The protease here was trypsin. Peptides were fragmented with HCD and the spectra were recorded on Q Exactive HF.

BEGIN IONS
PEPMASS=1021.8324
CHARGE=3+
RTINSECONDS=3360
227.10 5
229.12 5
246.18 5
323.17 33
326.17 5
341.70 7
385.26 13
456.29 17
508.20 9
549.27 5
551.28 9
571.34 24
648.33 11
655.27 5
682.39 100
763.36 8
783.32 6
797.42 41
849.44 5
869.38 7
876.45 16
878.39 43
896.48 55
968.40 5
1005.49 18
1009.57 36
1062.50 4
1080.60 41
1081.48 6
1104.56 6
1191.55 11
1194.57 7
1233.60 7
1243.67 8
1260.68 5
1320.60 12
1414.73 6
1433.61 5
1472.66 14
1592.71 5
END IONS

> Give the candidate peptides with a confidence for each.
EVPPQPEVDLEGEETGNYAIVDPEAPLR
Confidence: 0.99

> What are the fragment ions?
m/z 385.26: y3
m/z 456.29: y4
m/z 682.39: y6
m/z 341.70: y6^2
m/z 797.42: y7
m/z 896.48: y8
m/z 1009.57: y9
m/z 1080.60: y10
m/z 1243.67: y11
m/z 1414.73: y13
m/z 229.12: b2
m/z 326.17: b3
m/z 551.28: b5
m/z 648.33: b6
m/z 876.45: b8
m/z 1104.56: b10
m/z 1233.60: b11
m/z 227.10: int(PE)
m/z 323.17: int(PPQ)
m/z 549.27: int(PPQPE)

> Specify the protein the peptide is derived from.
Elongation factor G 1 (fusA, P28371), residues 282 to 309.